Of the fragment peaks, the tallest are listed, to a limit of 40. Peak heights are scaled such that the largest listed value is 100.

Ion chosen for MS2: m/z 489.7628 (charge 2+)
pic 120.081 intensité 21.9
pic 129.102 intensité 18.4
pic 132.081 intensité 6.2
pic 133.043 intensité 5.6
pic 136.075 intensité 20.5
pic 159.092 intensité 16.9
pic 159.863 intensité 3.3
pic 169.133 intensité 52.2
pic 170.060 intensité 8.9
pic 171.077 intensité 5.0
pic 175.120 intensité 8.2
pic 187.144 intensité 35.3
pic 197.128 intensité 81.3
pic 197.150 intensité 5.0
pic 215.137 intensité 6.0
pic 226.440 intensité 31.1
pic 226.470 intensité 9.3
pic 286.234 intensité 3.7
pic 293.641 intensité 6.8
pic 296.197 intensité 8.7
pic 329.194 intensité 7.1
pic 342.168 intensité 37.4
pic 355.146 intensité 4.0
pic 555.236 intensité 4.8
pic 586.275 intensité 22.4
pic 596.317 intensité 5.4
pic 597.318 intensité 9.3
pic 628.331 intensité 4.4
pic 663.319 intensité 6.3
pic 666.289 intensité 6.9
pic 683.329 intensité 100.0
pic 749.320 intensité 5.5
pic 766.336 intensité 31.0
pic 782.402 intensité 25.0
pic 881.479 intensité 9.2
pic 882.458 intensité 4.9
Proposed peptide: PVVPPC[+57.0215]PGR
Posterior probability: 99%
Close rivals: none
Modified residues: carbamidomethylation on C6
Molecular formula: C43H71N13O11S
Calculated mass: 977.5117 Da
Precursor error: -0.6 ppm
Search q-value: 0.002
Protein: Alpha-2-HS-glycoprotein (AHSG, P02765)
Location: 353-361
Organism: Homo sapiens
Precursor neutral mass: 977.511 Da
Cleavage: one end was not made by the enzyme
Order taken from the database: P5-C6, P7-G8
Identified fragments:
| m/z | ion |
|---|---|
| 683.329 | y6 |
| 197.128 | b2 |
| 169.133 | a2 |
| 342.168 | y6++ |
| 782.402 | y7 |
| 586.275 | y5 |
| 881.479 | y8 |
| 296.197 | b3 |
| 175.120 | y1 |
| 329.194 | y3 |
| 293.641 | y5++ |
| 133.043 | Imm-C(cam) |
| 355.146 | int PPC[+57.0215] |

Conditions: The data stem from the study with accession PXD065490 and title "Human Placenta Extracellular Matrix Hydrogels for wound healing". Taxonomy: Homo sapiens. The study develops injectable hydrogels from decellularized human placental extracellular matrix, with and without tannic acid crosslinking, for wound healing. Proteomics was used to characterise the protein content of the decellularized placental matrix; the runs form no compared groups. Digested with trypsin. The measurements were made on Orbitrap Exploris 480.